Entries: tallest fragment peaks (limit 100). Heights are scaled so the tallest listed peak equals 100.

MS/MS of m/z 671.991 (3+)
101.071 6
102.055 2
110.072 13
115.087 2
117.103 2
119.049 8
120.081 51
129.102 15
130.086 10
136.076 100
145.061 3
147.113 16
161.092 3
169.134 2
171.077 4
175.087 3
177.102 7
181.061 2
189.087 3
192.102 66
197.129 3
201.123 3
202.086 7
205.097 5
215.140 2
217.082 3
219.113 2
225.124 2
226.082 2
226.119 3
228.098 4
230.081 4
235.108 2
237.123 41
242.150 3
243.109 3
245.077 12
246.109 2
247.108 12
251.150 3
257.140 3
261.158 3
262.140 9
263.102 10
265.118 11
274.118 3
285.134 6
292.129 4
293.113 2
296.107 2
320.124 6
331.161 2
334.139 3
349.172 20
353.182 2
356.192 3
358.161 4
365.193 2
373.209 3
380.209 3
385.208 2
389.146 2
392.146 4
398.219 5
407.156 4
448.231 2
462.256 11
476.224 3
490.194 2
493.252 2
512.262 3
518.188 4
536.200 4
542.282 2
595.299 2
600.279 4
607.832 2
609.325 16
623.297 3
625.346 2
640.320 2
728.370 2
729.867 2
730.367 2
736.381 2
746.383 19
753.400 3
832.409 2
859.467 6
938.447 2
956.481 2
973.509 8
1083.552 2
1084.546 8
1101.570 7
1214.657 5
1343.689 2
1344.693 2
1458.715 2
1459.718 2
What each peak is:
immonium Q: 101.07
immonium E: 102.06
immonium H: 110.07
immonium F: 120.08
y1-H2O+: 129.10
y1-NH3+: 130.09
immonium Y: 136.08
int(SG): 145.06
y1+: 147.11
int(TS-CO): 161.09
int(TS-H2O): 171.08
y3++: 175.09
int(GF-CO): 177.10
int(TS): 189.09
int(LS): 201.12
int(GF): 205.10
int(DE-CO): 217.08
int(TSG-H2O): 228.10
int(FD-CO): 235.11
a2+: 237.12
int(LQ): 242.15
int(QN): 243.11
int(DE): 245.08
int(TSG): 246.11
b2-H2O+: 247.11
int(IH): 251.15
int(HF-CO): 257.14
int(FL): 261.16
y2+: 262.14
int(FD): 263.10
b2+: 265.12
int(SGF-H2O): 274.12
int(HF): 285.13
int(SGF): 292.13
int(GFD): 320.12
y3-H2O+: 331.16
b3-H2O+: 334.14
y3+: 349.17
int(LQN): 356.19
int(DEL): 358.16
int(NIH): 365.19
int(FDE): 392.15
int(IHF): 398.22
int(SGFD): 407.16
y4+: 462.26
int(QNIH): 493.25
int(NIHF): 512.26
y9-H2O++: 542.28
y10++: 607.83
y5+: 609.33
y6-H2O+: 728.37
y12++: 729.87
y12++ M+1: 730.37
y6+: 746.38
y7+: 859.47
y8-NH3+: 956.48
y8+: 973.51
y9-H2O+: 1083.55
y9-NH3+: 1084.55
y9+: 1101.57
y10+: 1214.66
y11+: 1343.69
y11+ M+1: 1344.69
y12+: 1458.72
y12+ M+1: 1459.72
Putative peptide: YTSGFDELQNIHFLSDK
Probability: 99%
Modified residues: none
Molecular formula: C91H132N22O30
Intensity explained: 77%
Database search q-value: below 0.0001
Source protein: Kunitz-type protease inhibitor 1 (Spint1, Q9R097)
Protein positions: 350-366
Measured neutral mass: 2012.951 Da
Residues the ladder does not order: Y1-T2, S3-F5

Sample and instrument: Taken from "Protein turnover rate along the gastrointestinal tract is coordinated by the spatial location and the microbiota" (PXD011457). Taxonomy: Mus musculus. The sample: fraction: SAX fraction pH 3. The digestion used trypsin. MS/MS fragmentation: HCD.